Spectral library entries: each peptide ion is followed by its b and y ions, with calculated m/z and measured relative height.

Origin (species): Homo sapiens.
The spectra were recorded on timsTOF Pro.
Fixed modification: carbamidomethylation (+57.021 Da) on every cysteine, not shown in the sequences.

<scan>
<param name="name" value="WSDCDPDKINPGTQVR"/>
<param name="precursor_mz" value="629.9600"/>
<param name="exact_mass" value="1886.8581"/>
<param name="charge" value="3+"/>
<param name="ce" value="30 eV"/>
<mass>329.188 389.146 442.751 503.294 506.799 549.176 559.235 560.315 612.838 616.256 657.368 664.203 750.367 771.411 807.881 851.397 857.380 876.283 884.495 1004.378 1012.590 1117.462 1231.505</mass>
<ab>51 34 57 38 36 26 44 52 47 41 100 38 20 60 44 50 72 34 39 18 18 84 11</ab>
<ion>"y6^2" "b3" "y8^2" "y4" "y9^2" "b4" "b9^2" "y5" "y11^2" "b10^2" "y6" "b5" "y13^2" "y7" "y14^2" "y15^2" "b15^2" "b7" "y8" "b8" "y9" "b9" "b10"</ion>
</scan>

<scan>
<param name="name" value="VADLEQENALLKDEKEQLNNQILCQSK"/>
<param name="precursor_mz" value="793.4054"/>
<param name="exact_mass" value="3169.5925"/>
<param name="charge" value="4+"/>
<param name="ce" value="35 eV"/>
<mass>286.140 362.203 399.224 522.234 528.266 635.318 656.325 748.402 784.894 785.368 866.438 876.461 913.463 923.952 987.999 990.504 1044.541 1101.083 1104.547 1136.602 1258.145 1345.689</mass>
<ab>41 100 61 98 35 31 62 38 78 32 45 18 90 45 67 73 69 83 45 55 53 44</ab>
<ion>"b3" "y3" "b4" "y4" "b5" "y5" "b6" "y6" "b14^2" "b7" "y14^2" "y7" "b16^2" "y15^2" "y16^2" "y8" "y17^2" "y18^2" "y9" "y19^2" "y21^2" "y11"</ion>
</scan>

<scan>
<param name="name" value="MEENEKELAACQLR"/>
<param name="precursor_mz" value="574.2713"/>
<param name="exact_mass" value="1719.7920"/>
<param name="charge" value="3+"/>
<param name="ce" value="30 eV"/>
<mass>288.203 390.133 416.262 504.176 576.292 633.218 647.329 718.366 730.862 795.383 831.451 890.356 1003.440 1074.477 1088.588 1217.631</mass>
<ab>96 100 51 35 87 8 58 66 35 96 48 56 36 17 42 31</ab>
<ion>"y2" "b3" "y3" "b4" "y4" "b5" "y5" "y6" "y12^2" "y13^2" "y7" "b7" "b8" "b9" "y9" "y10"</ion>
</scan>

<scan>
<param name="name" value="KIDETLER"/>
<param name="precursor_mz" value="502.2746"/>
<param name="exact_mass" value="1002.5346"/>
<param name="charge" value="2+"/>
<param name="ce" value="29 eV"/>
<mass>486.256 518.293 647.336 762.363 875.447</mass>
<ab>62 95 58 100 83</ab>
<ion>"b4" "y4" "y5" "y6" "y7"</ion>
</scan>

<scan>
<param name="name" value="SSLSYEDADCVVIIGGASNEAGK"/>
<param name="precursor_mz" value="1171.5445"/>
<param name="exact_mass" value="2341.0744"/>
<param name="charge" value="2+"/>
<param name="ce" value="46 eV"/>
<mass>676.326 733.348 782.320 790.369 903.453 968.384 1016.537 1115.605 1227.483 1326.552 1675.796</mass>
<ab>46 66 21 100 72 52 93 27 94 23 50</ab>
<ion>"y7" "y8" "b7" "y9" "y10" "b9" "y11" "y12" "b11" "b12" "y17"</ion>
</scan>

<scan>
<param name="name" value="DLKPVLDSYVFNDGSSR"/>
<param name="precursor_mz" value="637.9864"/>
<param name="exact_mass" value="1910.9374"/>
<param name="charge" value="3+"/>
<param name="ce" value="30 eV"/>
<mass>357.213 391.675 406.204 434.742 516.274 521.231 553.334 565.808 635.274 666.419 680.312 778.373 781.445 782.343 868.477 881.411 1031.541 1044.474 1130.609</mass>
<ab>9 19 29 19 14 16 12 15 59 6 7 12 11 100 38 53 30 8 24</ab>
<ion>"b3" "y7^2" "y4" "b8^2" "b9^2" "y5" "b5" "b10^2" "y6" "b6" "y12^2" "y14^2" "b7" "y7" "b8" "y8" "b9" "y9" "b10"</ion>
</scan>

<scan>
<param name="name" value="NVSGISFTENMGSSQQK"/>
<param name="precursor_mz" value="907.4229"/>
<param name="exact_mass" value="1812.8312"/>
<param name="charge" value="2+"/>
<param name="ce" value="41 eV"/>
<mass>358.172 471.256 490.262 558.288 577.294 634.315 765.356 879.399 1008.441 1049.490 1109.489 1256.558 1343.590 1513.695</mass>
<ab>32 89 46 65 77 67 100 84 53 15 43 61 27 38</ab>
<ion>"b4" "b5" "y4" "b6" "y5" "y6" "y7" "y8" "y9" "b10" "y10" "y11" "y12" "y14"</ion>
</scan>

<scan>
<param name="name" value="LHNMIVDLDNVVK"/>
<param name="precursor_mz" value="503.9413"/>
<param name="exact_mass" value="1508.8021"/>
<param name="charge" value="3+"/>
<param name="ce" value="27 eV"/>
<mass>251.150 345.250 365.193 459.293 496.234 574.320 609.318 687.404 708.386 802.430 823.413 901.499 1165.567</mass>
<ab>32 4 66 54 100 59 74 55 24 64 41 32 22</ab>
<ion>"b2" "y3" "b3" "y4" "b4" "y5" "b5" "y6" "b6" "y7" "b7" "y8" "b10"</ion>
</scan>

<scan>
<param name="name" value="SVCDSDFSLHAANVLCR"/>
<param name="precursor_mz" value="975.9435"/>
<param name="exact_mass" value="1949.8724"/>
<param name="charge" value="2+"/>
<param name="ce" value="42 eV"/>
<mass>335.150 448.234 547.302 549.197 664.224 732.382 803.419 898.325 940.478 1011.409 1053.562 1148.468 1219.505 1287.663 1290.542 1404.585</mass>
<ab>100 67 31 75 65 49 43 39 40 26 15 31 32 45 29 7</ab>
<ion>"y2" "y3" "y4" "b5" "b6" "y6" "y7" "b8" "y8" "b9" "y9" "b10" "b11" "y11" "b12" "b13"</ion>
</scan>

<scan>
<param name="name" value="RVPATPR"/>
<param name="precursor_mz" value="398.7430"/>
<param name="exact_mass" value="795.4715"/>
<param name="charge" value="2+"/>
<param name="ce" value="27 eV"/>
<mass>424.267 444.257 525.314 541.309 622.367 640.378</mass>
<ab>100 65 31 87 28 56</ab>
<ion>"b4" "y4" "b5" "y5" "b6" "y6"</ion>
</scan>

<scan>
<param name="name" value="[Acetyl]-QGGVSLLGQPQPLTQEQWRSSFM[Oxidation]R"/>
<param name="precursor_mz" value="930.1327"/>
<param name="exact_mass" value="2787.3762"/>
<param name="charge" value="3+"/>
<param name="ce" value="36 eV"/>
<mass>556.255 1073.556 1159.589 1160.588 1252.639</mass>
<ab>59 49 74 25 100</ab>
<ion>"y4" "b19^2" "y19^2" "b21^2" "y21^2"</ion>
</scan>

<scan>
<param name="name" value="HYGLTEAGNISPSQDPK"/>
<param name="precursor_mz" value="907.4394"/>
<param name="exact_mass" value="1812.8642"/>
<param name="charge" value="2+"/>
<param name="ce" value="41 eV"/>
<mass>758.368 772.362 871.452 943.427 1113.553 1513.749</mass>
<ab>77 50 61 100 74 51</ab>
<ion>"y7" "b7" "y8" "b9" "y11" "y15"</ion>
</scan>

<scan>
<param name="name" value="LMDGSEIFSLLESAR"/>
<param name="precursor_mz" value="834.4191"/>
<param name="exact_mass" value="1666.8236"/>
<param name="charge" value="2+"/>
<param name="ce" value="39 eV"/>
<mass>333.188 360.159 417.180 504.212 575.315 746.339 775.431 922.499 1035.583 1164.626 1423.706</mass>
<ab>45 63 54 56 66 21 87 100 60 19 34</ab>
<ion>"y3" "b3" "b4" "b5" "y5" "b7" "y7" "y8" "y9" "y10" "y13"</ion>
</scan>

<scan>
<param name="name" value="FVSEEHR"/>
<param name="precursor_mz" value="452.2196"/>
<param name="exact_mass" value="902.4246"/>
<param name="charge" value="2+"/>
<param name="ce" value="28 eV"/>
<mass>247.144 312.178 441.220 570.263 657.295 756.363</mass>
<ab>9 10 9 16 100 36</ab>
<ion>"b2" "y2" "y3" "y4" "y5" "y6"</ion>
</scan>